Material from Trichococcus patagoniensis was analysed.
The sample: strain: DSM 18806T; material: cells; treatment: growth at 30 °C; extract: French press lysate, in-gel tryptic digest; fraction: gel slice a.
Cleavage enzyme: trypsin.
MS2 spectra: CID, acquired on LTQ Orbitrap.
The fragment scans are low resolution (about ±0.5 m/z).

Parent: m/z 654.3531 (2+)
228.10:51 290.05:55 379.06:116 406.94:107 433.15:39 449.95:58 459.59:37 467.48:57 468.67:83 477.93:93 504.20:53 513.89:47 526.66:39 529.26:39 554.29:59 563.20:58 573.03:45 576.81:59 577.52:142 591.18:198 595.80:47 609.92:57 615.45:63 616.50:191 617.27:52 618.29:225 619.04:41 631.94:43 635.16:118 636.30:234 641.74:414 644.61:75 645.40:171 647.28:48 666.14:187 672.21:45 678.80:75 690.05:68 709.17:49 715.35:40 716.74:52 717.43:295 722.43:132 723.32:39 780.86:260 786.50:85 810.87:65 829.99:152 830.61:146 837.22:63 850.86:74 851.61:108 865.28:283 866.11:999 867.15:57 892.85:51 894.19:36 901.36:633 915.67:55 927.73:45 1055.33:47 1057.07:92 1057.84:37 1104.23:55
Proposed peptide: YSGVAIVNSVNGK [0.99]
Theoretical neutral mass: 1306.6881 Da
Error: +2.7 ppm
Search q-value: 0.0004
From protein: Methionine synthase (C8U37_12421, A0A2T5IBA8)
Protein positions: 401-413
Residues the ladder does not order: Y1-S2, G3-V4, S9-K13
Annotated peaks: b3-H2O 290.05, a4 379.06, b4 406.94, b5 477.93, y5 504.20, y11²⁺ 529.26, a6 563.20, b6 591.18, y6 618.29, parent-H2O²⁺ 645.40, b7-H2O 672.21, y7 717.43, y9 901.36